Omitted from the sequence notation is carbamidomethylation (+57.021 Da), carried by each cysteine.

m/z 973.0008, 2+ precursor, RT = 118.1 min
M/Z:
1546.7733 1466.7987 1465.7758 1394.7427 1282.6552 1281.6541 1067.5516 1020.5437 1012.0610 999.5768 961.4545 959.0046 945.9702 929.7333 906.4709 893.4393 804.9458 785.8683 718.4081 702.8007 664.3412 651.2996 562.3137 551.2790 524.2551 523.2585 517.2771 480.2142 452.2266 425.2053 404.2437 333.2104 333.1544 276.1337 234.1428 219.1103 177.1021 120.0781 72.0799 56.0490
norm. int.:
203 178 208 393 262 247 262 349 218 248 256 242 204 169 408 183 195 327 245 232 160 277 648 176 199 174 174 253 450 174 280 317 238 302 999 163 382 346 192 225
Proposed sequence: GFAGFAIDFLMGGVSAAVSK
Estimated confidence: 99%
Monoisotopic mass: 1943.9815 Da | Mass error: +2.8 ppm | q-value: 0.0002 | Protein: ADP/ATP translocase (L484_015275, W9RQZ1) | Residues: 84-103 | Precursor neutral mass: 1943.987 Da | Residues the ladder does not order: G1-A3, D8-L10, M11-G12, G13-V14, S15-A16, S19-K20
Labelled peaks:
234.1428 y2
562.3137 y6
906.4709 y10
1394.7427 y14
177.1021 a2
120.0781 immonium F
333.2104 y3
276.1337 b3
404.2437 y4
1282.6552 y13+i
1281.6541 y13
718.4081 y8
333.1544 b4
1465.7758 y15
72.0799 immonium V
219.1103 FA internal
664.3412 b7

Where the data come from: Biological source: Morus alba. Conditions of this sample: material: suspension culture cells; extract: total protein, phenol extraction, tryptic digest; time: 48 h. The protease used was trypsin. Run on 6550 iFunnel Q-TOF LC/MS, fragmented with CID.